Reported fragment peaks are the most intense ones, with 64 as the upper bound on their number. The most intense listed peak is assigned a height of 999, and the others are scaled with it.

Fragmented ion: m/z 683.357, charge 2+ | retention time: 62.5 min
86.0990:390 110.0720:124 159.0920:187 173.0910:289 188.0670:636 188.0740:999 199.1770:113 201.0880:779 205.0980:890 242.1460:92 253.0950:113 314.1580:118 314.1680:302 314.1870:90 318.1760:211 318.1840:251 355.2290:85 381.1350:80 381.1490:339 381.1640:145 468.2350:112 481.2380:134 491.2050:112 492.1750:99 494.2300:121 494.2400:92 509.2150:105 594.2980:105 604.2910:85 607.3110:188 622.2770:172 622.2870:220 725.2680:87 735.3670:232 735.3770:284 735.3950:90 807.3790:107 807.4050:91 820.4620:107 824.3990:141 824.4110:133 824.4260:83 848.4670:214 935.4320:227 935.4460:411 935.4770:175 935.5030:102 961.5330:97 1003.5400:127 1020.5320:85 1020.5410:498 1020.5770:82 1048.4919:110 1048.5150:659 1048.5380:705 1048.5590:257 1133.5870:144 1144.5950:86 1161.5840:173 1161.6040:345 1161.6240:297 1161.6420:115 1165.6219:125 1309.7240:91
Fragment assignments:
y1 205.0980
y2 318.1840
y9 1165.6219
b2 201.0880
b3 314.1680
b7 807.4050
b8 935.4460
b8^2 468.2350
b9 1048.5380
b10 1161.6240
b10-NH3 1144.5950
a2 173.0910
a9 1020.5410
internal LLQ 355.2290
internal QDH 381.1490
internal LQDH 494.2400
internal QDHQ 509.2150
L/I immonium 86.0990
H immonium 110.0720
W immonium 159.0920
Ranked matches:
1. AELLQDHQLLW, 98%
Elemental formula: C63H96N16O18; Calculated mass: 1364.7089 Da; Explained intensity: 43%; Backbone bonds with an ion: 6 of 10; Taxon: Homo sapiens; Order not shown by the fragments: A1-E2, L4-H7

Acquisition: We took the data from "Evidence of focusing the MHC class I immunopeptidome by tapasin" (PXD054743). The sample material stems from Homo sapiens. The workflow contained no protease digestion step. Instrument for these spectra: TripleTOF 5600.